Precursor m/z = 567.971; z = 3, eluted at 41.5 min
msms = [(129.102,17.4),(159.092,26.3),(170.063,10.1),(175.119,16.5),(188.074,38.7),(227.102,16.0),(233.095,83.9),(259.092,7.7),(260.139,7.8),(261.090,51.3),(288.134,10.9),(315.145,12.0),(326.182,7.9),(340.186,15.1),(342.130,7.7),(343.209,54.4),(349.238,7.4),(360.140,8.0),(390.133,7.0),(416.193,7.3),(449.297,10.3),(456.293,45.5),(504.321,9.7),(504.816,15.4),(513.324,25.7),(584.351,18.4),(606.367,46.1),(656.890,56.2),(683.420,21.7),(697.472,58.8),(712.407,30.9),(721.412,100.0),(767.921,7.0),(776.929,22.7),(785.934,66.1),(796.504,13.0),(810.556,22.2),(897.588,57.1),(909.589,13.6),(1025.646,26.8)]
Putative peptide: MEETWQSIKILPAR - 99%
PTMs: none
Calculated mass: 1700.8920 Da
Matched intensity: 84%
Backbone bonds with an ion: 11 of 13
Observed mass: 1700.891 Da
Matched peaks: 175.119 y1 | 343.209 y3 | 456.293 y4 | 697.472 y6 | 349.238 y6²⁺ | 810.556 y7 | 897.588 y8 | 449.297 y8²⁺ | 1025.646 y9 | 513.324 y9²⁺ | 606.367 y10²⁺ | 656.890 y11²⁺ | 721.412 y12²⁺ | 785.934 y13²⁺ | 261.090 b2 | 390.133 b3 | 326.182 y3-NH3 | 504.321 y9-H2O²⁺ | 504.816 y9-NH3²⁺ | 712.407 y12-H2O²⁺ | 776.929 y13-H2O²⁺ | 233.095 a2 | 259.092 int EE | 260.139 int TW-CO | 288.134 int TW | 315.145 int WQ | 342.130 int EET-H2O | 360.140 int EET | 416.193 int TWQ | 159.092 Imm-W

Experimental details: Sample conditions: run type: standard. Ions fragmented via HCD. Source: synthetic peptides.